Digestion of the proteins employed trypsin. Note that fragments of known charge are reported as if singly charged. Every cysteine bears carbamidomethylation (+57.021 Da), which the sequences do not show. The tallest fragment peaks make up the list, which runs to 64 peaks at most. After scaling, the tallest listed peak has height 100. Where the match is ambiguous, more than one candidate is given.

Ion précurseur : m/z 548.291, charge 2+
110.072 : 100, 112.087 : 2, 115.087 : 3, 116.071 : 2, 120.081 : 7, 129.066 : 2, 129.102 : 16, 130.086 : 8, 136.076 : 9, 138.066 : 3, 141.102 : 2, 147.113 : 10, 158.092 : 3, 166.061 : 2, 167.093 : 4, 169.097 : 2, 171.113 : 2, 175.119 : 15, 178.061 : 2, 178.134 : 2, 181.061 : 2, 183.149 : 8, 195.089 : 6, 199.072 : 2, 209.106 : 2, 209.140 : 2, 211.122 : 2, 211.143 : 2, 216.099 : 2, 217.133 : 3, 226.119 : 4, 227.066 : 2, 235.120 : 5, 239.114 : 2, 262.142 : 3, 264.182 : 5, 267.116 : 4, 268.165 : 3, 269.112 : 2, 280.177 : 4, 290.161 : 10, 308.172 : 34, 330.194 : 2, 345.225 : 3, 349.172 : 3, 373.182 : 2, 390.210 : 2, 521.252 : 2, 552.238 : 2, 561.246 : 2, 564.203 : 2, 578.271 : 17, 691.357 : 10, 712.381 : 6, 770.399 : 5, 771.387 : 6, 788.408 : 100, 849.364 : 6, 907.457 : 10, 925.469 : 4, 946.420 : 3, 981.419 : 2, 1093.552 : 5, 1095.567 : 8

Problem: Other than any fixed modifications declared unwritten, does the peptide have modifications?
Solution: No, none.

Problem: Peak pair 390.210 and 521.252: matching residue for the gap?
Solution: Subtraction gives 131.042, which matches the residue mass of methionine (M) (131.040).

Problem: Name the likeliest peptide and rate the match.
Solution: LGHPIGMSGAR [confident]

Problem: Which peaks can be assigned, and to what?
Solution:
y1: 175.119
y4: 390.210
y5: 521.252
y6: 578.271
y7: 691.357
y8: 788.408
y9: 925.469
b2: 171.113
b3: 308.172
y1-NH3: 158.092
y4-NH3: 373.182
y6-NH3: 561.246
y8-H2O: 770.399
y8-NH3: 771.387
y9-H2O: 907.457
b3-H2O: 290.161
a3: 280.177
precursor: 1095.567
GA internal: 129.066
GH-CO internal: 167.093
PI-CO internal: 183.149
GH internal: 195.089
PI internal: 211.143
SGA internal: 216.099
HP internal: 235.120
PIG internal: 268.165
imm H: 110.072
imm R-NH3: 112.087

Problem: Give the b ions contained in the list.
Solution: b2 and b3.

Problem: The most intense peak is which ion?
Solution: m/z 110.072: imm H, the immonium ion of histidine.